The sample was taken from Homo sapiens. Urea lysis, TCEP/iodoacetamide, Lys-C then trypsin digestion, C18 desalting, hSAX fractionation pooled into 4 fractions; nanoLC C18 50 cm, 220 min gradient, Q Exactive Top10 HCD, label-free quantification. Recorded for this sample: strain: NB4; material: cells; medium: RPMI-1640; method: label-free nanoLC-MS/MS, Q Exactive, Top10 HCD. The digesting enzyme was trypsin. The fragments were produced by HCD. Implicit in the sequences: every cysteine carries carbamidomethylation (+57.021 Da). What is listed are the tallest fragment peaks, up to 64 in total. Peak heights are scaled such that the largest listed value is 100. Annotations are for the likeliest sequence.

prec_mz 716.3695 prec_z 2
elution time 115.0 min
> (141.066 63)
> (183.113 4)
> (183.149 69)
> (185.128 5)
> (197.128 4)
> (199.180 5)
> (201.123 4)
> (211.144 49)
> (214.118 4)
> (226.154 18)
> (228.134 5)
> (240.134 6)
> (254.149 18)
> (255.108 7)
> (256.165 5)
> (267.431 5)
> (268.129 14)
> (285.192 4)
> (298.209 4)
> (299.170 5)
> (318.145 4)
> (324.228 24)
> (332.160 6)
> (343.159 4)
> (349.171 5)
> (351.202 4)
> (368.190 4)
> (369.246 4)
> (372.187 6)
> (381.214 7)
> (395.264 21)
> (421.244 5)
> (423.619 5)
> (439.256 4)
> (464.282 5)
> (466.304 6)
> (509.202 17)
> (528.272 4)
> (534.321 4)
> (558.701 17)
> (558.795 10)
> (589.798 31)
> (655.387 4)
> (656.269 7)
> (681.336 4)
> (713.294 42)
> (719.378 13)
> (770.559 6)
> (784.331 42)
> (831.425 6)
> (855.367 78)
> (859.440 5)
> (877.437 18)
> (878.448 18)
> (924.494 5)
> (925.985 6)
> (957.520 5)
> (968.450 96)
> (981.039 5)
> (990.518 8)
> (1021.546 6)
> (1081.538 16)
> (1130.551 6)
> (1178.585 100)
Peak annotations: y11 = 1178.59 | y9 = 968.45 | y8 = 855.37 | IP-CO internal = 183.15 | b1 = 141.07 | IP internal = 211.14 | y7 = 784.33 | y6 = 713.29 | y11++ = 589.80 | IPI internal = 324.23 | PILA internal = 395.26 | b2 = 254.15 | a2 = 226.15 | y4 = 509.20 | y10 = 1081.54 | y5 = 656.27 | PILAA internal = 466.30 | LAA internal = 256.17 | y3 = 349.17 | LA internal = 185.13 | b4 = 464.28 | b3 = 351.20
Best hit: [Carbamyl]-PIPILAAGFCSDK
Certainty: 99%
Chemical formula: C64H102N16O19S
Theoretical neutral mass: 1430.7228 Da
Precursor mass error: +1.2 ppm
Bond coverage: 10 of 12
Organism: Homo sapiens
Measured neutral mass: 1430.724 Da